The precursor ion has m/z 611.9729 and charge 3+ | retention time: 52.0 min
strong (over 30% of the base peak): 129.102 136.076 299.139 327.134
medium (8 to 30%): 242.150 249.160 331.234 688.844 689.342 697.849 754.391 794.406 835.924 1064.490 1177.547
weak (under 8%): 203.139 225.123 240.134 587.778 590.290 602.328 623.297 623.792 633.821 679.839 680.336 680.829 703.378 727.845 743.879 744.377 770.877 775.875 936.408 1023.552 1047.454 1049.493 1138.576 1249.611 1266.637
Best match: YYIQQDTKGDYQKAL, 0.99
Modifications: none; Bonds covered: 9 of 14; Measured neutral mass: 1832.897 Da; Residues whose order the peaks leave open: T7-K8, G9-Q12, A14-L15
Peak annotations:
- 203.139: y2+
- 331.234: y3+
- 794.406: y7+
- 1023.552: y9+
- 1138.576: y10+
- 1266.637: y11+
- 633.821: y11++
- 697.849: y12++
- 754.391: y13++
- 835.924: y14++
- 327.134: b2+
- 1249.611: y11-NH3+
- 688.844: y12-H2O++
- 689.342: y12-NH3++
- 299.139: a2+
- 242.150: int IQ
- 136.076: imm Y

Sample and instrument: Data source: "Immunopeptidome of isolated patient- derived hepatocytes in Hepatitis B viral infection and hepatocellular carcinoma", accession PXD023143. The sample was taken from Homo sapiens. Take into account that no protease digestion was applied to these peptides. Instrument: Orbitrap Fusion Lumos, HCD.